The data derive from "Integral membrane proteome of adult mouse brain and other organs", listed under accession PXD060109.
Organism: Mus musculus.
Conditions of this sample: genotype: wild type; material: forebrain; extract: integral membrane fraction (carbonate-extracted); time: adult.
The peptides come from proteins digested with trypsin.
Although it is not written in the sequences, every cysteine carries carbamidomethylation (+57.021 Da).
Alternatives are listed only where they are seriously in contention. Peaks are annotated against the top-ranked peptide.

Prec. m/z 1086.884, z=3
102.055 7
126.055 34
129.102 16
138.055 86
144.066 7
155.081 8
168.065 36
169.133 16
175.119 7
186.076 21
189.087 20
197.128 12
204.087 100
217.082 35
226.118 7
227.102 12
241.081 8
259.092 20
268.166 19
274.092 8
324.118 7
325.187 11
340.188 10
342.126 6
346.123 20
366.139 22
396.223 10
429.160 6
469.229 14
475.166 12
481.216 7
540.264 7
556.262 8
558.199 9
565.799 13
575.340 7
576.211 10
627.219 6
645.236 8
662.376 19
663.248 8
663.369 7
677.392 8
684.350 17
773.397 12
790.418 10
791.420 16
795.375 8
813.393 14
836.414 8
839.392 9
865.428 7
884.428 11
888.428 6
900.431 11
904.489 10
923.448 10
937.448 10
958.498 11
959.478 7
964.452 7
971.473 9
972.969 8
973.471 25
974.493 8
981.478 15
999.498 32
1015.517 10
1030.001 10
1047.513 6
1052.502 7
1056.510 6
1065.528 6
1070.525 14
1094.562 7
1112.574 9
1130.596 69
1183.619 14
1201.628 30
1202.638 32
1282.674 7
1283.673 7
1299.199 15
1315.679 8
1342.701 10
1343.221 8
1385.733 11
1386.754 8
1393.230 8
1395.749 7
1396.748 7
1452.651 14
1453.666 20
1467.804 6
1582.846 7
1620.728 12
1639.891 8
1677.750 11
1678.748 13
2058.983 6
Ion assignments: y5 at 575.340, y6 at 662.376, y7 at 791.420, y8 at 904.489, y10 at 1130.596, y10^2+ at 565.799, y11 at 1201.628, y13 at 1385.733, b2 at 217.082, b3 at 346.123, b4 at 475.166, b5 at 576.211, b6 at 663.248, b13 at 1452.651, b15 at 1620.728, b16 at 1677.750, b16^2+ at 839.392, b18^2+ at 937.448, b19^2+ at 972.969, y7-H2O at 773.397, y9-H2O at 1015.517, y10-H2O at 1112.574, y11-H2O at 1183.619, y14-NH3 at 1467.804, b5-H2O at 558.199, b6-H2O at 645.236, b19-NH3^2+ at 964.452, b21-NH3^2+ at 1056.510, a2 at 189.087, int PAG at 226.118, int PVA at 268.166, int AGPV at 325.187, int PEL at 340.188, int PELE at 469.229, int THQN at 481.216, int PELES at 556.262, int PELESK at 684.350, E immonium at 102.055, y11 13C at 1202.638, b13 13C at 1453.666, b16 13C at 1678.748
Interpretation: SEEETSPLVTHQNPAGPVAIAPELESKESVL (confidence 0.99)
PTMs: none
Monoisotopic mass: 3257.6303 Da
Matched intensity: 42%
Backbone bonds with an ion: 16 of 30
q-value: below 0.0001
Source protein: Neutral amino acid transporter A (Slc1a4, O35874)
Protein positions: 502-532
Observed mass: 3257.630 Da
Residues the ladder does not order: S1-E2, P7-N13, P14-A15, P17-V18, P22-E23, K27-L31